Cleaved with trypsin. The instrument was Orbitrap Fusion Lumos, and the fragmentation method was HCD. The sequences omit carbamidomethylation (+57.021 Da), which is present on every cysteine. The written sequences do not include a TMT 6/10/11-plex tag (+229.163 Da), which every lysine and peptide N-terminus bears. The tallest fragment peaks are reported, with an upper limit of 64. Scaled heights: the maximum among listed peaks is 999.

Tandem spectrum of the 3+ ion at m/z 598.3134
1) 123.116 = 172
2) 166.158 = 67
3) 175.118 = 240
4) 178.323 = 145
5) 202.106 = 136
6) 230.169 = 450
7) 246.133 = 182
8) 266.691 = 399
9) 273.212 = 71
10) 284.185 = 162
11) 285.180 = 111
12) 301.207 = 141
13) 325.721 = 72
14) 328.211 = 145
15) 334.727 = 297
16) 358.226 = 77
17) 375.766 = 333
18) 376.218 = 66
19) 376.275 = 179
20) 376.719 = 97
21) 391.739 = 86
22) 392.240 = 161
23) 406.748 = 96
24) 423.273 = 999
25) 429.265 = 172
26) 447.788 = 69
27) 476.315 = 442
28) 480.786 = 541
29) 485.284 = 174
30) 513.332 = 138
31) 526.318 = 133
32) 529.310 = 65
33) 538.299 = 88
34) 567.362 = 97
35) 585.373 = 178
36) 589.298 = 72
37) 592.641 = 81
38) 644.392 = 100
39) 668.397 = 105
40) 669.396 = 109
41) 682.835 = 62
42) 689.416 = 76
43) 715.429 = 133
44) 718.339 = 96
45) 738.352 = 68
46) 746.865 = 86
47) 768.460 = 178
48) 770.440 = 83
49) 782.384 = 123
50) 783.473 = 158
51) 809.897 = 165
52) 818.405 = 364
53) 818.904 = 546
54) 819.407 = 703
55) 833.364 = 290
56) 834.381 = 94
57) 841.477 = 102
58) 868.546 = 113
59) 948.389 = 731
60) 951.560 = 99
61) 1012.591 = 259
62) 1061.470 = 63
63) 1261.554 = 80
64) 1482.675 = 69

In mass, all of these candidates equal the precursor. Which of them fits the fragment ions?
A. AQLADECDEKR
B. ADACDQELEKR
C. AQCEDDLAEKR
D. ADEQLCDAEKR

C = AQCEDDLAEKR. A count of matched b and y ions gives 8 for A, 6 for B, 15 for C and 7 for D.

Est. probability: 0.99
Ion assignments:
175.118 → y1
230.169 → tag ion
266.691 → y2^2
273.212 → a1
301.207 → b1
423.273 → y5^2
429.265 → b2
480.786 → y6^2
538.299 → y7^2
589.298 → b3
592.641 → p-NH3^3
644.392 → y3-NH3
682.835 → y9^2
715.429 → y4-NH3
718.339 → b4
738.352 → y10-NH3^2
746.865 → y10^2
833.364 → b5
948.389 → b6
1061.470 → b7
1261.554 → b9